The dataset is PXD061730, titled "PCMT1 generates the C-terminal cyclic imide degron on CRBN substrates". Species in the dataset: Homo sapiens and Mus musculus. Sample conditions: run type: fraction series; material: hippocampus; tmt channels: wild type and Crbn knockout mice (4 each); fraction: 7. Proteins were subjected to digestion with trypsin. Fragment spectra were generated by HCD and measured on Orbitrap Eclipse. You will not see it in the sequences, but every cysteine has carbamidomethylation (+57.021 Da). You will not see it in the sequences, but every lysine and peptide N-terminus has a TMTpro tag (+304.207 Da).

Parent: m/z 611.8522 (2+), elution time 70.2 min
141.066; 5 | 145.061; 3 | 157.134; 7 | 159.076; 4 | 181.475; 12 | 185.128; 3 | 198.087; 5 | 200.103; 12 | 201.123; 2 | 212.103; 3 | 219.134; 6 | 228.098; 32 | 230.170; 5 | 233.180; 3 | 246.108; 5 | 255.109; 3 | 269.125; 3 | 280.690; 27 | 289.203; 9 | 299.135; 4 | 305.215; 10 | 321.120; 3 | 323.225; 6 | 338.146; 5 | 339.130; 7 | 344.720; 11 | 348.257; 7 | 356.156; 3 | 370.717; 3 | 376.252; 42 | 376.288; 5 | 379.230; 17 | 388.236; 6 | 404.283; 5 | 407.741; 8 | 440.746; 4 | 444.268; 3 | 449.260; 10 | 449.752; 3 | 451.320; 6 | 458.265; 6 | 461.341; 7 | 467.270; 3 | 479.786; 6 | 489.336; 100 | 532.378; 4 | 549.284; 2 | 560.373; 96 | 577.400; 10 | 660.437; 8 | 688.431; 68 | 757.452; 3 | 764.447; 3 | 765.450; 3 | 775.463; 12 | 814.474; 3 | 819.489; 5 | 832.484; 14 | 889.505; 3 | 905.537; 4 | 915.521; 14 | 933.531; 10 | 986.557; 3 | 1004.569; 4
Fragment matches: 489.336 b2 | 560.373 b3 | 688.431 b4 | 376.252 b1 | 228.098 internal-SGT-18 | 915.521 b7-18 | 832.484 b6 | 775.463 b5 | 200.103 internal-AQ | 933.531 b7 | 305.215 intact tag | 660.437 a4 | 157.134 internal-IA-28 | 348.257 a1 | 461.341 a2 | 219.134 y2 | 246.108 internal-SGT | 141.066 internal-GT-18 | 1004.569 b8 | 905.537 a7 | 159.076 internal-GT | 532.378 a3 | 757.452 b5-18 | 986.557 b8-18 | 814.474 b6-18 | 185.128 internal-IA | 145.061 internal-SG | 201.123 y2-18
Candidates:
* AIAQSGTALS [50%]
* AIAQSGTAIS [50%]
The sequence fits with Ile and with Leu.
Neutral mass: 1221.690 Da